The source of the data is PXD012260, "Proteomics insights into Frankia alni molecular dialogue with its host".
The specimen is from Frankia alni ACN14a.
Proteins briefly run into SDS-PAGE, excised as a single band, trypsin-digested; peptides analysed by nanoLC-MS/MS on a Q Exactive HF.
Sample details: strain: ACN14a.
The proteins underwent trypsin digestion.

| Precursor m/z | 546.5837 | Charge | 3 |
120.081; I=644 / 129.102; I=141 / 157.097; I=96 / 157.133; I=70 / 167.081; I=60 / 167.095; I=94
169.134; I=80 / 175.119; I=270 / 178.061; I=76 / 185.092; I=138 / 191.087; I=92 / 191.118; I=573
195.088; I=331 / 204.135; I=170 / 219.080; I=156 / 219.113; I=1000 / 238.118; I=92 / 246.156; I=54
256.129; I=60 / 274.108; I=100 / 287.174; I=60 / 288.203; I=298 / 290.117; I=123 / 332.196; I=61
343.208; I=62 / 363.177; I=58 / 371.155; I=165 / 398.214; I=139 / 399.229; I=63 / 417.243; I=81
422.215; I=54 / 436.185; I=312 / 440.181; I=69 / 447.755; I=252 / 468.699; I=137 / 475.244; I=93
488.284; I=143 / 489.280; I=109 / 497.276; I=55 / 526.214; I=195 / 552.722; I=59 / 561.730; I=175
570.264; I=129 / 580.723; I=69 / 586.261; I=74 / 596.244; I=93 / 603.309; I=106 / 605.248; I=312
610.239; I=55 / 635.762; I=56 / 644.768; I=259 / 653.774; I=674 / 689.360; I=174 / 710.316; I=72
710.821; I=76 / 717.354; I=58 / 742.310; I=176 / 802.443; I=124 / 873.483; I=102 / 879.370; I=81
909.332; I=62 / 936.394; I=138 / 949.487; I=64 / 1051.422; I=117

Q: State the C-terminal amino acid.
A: K, that is, lysine.

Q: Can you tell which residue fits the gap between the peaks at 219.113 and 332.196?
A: The residue mass of leucine or isoleucine (L/I) is 113.084, which matches the gap of 113.083.

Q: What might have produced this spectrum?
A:
1. FALPSAN[+0.9840]GHGDGDGHGK [0.99]

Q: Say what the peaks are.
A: [(120.081, "immonium F"), (129.102, "y1-H2O"), (157.097, "internal PS-CO"), (167.081, "internal PS-H2O"), (185.092, "internal PS"), (191.118, "a2"), (195.088, "internal GH"), (204.135, "y2"), (219.113, "b2"), (238.118, "internal PSA-H2O"), (256.129, "internal PSA"), (332.196, "b3"), (371.155, "internal PSAN[+0.9840]"), (398.214, "y4"), (436.185, "y14^3+"), (468.699, "y10^2+"), (526.214, "y11^2+"), (552.722, "y12-H2O^2+"), (561.730, "y12^2+"), (570.264, "y6"), (596.244, "y13-H2O^2+"), (605.248, "y13^2+"), (644.768, "y14-H2O^2+"), (653.774, "y14^2+"), (710.316, "y15^2+"), (710.821, "y15^2+ 13C"), (742.310, "y8"), (879.370, "y9"), (936.394, "y10"), (1051.422, "y11")]